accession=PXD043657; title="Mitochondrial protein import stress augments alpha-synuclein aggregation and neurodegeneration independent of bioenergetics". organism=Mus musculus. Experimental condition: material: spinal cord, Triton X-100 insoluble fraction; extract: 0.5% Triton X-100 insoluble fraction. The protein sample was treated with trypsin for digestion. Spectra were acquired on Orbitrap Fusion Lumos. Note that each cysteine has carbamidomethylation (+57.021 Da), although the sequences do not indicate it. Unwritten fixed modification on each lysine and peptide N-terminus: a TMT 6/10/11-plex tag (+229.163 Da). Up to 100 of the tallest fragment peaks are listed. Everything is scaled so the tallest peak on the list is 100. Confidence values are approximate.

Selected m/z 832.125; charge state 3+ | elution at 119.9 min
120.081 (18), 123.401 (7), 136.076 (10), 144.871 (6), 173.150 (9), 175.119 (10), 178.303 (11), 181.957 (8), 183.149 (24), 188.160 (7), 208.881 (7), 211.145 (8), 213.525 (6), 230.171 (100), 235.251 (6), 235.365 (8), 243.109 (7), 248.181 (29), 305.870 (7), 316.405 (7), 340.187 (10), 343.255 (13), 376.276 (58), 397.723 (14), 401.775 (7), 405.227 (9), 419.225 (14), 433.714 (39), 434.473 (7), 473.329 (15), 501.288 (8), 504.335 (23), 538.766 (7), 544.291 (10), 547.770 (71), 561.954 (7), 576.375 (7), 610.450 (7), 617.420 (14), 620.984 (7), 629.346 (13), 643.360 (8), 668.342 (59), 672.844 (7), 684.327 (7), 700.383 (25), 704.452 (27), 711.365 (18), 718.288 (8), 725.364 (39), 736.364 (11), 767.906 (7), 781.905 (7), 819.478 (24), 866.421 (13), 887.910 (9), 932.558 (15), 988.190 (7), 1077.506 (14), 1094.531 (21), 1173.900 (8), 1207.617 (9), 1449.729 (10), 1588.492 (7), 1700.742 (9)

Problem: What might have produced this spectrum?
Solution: SYRDDIDLQNLIDSLQK
How sure: 99%

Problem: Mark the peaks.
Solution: immonium Y at 136.076, whole tag at 230.171, internal-QN at 243.109, y1 at 376.276, b5++ at 433.714, y2 at 504.335, b7-H2O++ at 538.766, b7++ at 547.770, y3 at 617.420, b9++ at 668.342, y4 at 704.452, b10++ at 725.364, b11++ at 781.905, y5 at 819.478, b5 at 866.421, y6 at 932.558, b7-NH3 at 1077.506, b7 at 1094.531, b8 at 1207.617, b10 at 1449.729

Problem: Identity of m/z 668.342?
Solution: Peak at m/z 668.342, assigned b9++: the first 9 residues (SYRDDIDLQ), charge 2+.